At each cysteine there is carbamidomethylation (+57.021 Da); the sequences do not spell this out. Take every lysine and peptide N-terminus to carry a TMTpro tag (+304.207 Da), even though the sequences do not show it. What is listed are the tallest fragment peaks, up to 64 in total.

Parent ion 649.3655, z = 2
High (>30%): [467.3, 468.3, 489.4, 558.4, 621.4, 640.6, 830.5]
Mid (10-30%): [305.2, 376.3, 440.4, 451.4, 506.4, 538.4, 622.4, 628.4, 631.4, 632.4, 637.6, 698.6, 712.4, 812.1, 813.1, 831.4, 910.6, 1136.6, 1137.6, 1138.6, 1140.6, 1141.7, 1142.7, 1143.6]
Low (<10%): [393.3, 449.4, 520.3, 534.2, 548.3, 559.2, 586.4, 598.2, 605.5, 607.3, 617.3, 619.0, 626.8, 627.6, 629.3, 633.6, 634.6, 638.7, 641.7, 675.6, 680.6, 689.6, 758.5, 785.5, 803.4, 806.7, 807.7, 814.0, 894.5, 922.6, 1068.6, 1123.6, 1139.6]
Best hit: YPFPLSNR
Probability correct: 0.95
Modifications: only the fixed ones | Explained intensity: 31% | Bond coverage: 5 of 7 | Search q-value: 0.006 | Source protein: Phosphatidylcholine transfer protein (Pctp, P53809)
Peak assignments: y3+ = 376.3 | a1+ = 440.4 | b1+ = 468.3 | y4+ = 489.4 | b2-NH3+ = 548.3 | y5+ = 586.4 | precursor-H2O++ = 640.6 | b3+ = 712.4 | y7+ = 830.5 | y7+ M+1 = 831.4 | a5+ = 894.5 | b5+ = 922.6 | b7+ = 1123.6

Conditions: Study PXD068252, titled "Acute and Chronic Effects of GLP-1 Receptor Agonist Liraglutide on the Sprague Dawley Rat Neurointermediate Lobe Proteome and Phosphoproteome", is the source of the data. Source organism: Rattus norvegicus. Sample conditions: material: neurointermediate lobe of pituitary; strain: Sprague Dawley; fraction: 10. Proteins were proteolysed with trypsin. Measured on Orbitrap Fusion Lumos (CID). Fragment m/z values are accurate only to about 0.5.